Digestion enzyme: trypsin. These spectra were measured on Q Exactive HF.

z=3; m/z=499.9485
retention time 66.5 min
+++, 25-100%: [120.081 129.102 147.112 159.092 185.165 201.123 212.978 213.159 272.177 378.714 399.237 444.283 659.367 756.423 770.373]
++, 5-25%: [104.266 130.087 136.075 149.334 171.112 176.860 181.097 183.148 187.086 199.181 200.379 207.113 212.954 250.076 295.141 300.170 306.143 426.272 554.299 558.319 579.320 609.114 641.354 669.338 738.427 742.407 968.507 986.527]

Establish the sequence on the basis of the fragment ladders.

Precursor record: m/z 499.9485 | charge 3+ | neutral mass 1496.824 Da.

The y-ion series, read from the C-terminus, with a start of 19.018 (water plus a proton):
y1 147.112: +128.094 = K
y ion 444.283: +297.171 = a stretch of undetermined residues
y ion 558.319: +114.036 = N
y ion 659.367: +101.048 = T
y ion 756.423: +97.056 = P
y ion 986.527: +230.104 = a gap that could be E + T, or M + V
From the end of the y ladder to the whole peptide (MH+): 511.30 = a stretch of undetermined residues

b ladder from the N-terminus, baseline proton = 1.007:
b2 213.159: +212.152 = a gap that could be L/I + V
b3 399.237: +186.078 = W
b5 641.354: +242.117 = a gap that could be E + L/I, or N + Q
b6 742.407: +101.053 = T

The complement of y 986.527 lies 113.07 from b 399.237: L/I
The complement of y 986.527 lies 129.04 from b 641.354: E

Putting the steps together: <212.152>WLETPTN<297.171>K. This is not a full sequence. Each L may be isoleucine.

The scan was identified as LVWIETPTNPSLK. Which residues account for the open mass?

Gap 212.152 -> LV (212.152)
Gap 297.171 -> PSL (297.169)
Calculated mass 1496.824 Da; observed 1496.824 Da.

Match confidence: 99%
Explained peaks:
129.102	y1-18
130.087	y1-17
147.112	y1
159.092	imm W
185.165	a2
201.123	internal SL
213.159	b2
300.170	internal WI
378.714	y7^2+
399.237	b3
426.272	y4-18
444.283	y4
558.319	y5
641.354	b5
659.367	y6
742.407	b6
756.423	y7
968.507	y9-18
986.527	y9